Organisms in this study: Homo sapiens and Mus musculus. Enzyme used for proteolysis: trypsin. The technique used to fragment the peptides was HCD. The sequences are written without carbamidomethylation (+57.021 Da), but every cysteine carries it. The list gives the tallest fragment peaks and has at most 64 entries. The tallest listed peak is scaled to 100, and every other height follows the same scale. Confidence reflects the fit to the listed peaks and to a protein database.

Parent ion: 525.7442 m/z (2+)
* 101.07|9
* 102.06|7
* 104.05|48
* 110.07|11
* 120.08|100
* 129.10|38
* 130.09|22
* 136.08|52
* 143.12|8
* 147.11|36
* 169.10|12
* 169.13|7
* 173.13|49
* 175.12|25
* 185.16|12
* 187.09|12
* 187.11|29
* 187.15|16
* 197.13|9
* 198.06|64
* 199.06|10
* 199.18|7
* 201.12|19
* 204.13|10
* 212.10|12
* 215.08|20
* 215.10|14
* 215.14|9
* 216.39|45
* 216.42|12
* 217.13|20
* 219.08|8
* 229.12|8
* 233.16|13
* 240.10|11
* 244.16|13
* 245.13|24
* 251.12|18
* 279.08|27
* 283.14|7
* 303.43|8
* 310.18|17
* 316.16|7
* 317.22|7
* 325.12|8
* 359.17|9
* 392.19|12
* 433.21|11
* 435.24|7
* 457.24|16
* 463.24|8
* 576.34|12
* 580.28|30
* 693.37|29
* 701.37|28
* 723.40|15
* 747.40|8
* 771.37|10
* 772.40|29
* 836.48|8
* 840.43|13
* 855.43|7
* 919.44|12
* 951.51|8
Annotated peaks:
y1 147.11
y2 310.18
y3 457.24
y5 701.37
y6 772.40
y7 919.44
b2 279.08
y1-H2O 129.10
y1-NH3 130.09
b2-CH4SO 215.08
internal-APF 316.16
internal-PFF 392.19
Imm-M 104.05
Imm-F 120.08
Imm-Y 136.08
Top candidate: MM[Oxidation]APFFYK - highly likely or M[Oxidation]MAPFFYK - less likely
Positional isomers that this scan does not fully resolve.
Modified residues: oxidation on M2 | Molecular formula: C51H71N9O11S2 | Calculated mass: 1049.4714 Da | Share of listed intensity explained: 39% | Bonds covered: 6 of 7 | Protein: Plasma protease C1 inhibitor (Serping1, P97290) | Position in protein: 313-320 | Observed mass: 1049.474 Da
Looks chimeric with: NPFLFGSNR, charge 2, m/z 526.27; its peaks: y1 175.12, b2 212.10, b3 359.17, y4 433.21, y5 580.28, y6 693.37, y7 840.43